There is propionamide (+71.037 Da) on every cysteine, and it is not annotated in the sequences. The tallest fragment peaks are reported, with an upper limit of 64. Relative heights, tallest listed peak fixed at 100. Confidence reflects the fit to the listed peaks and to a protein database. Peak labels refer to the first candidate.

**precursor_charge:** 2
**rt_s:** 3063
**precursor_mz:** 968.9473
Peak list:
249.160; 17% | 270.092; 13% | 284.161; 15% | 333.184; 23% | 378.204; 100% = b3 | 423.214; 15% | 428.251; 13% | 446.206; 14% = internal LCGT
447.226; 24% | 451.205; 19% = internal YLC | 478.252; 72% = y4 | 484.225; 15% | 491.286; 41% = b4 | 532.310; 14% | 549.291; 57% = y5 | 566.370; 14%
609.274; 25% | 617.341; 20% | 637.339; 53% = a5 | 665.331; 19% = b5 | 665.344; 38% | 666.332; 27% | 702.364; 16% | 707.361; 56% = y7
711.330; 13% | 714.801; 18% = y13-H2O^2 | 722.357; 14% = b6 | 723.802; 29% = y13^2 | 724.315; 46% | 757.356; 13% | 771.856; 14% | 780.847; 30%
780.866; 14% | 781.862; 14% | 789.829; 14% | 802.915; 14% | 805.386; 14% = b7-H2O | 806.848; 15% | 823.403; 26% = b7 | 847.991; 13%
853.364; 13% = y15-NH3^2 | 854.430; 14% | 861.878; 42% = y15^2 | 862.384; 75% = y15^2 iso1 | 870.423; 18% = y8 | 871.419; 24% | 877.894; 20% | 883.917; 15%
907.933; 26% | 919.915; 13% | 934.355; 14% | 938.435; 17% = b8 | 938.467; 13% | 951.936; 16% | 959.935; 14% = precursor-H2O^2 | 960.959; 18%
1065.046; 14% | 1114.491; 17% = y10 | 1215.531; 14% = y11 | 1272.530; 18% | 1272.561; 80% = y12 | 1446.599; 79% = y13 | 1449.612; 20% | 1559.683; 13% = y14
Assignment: TLYLCGTDEYGTATETK - 99%
Mods: only the fixed ones
Molecular formula: C83H129N19O32S
Calculated mass: 1935.8772 Da
Mass error: +1.5 ppm
Share of listed intensity explained: 56%
Protein: Methionine--tRNA ligase, cytoplasmic (MARS1, P56192)
Measured neutral mass: 1935.880 Da
Termini: one end was not made by the enzyme

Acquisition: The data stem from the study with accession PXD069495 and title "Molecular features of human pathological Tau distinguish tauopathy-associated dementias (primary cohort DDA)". The sample was prepared from Homo sapiens. Sample conditions: material: cerebral cortex; clinical group: Alzheimer disease; extract: sarkosyl-insoluble fraction. The protein sample was treated with trypsin for digestion. What were the spectra measured on? timsTOF Pro.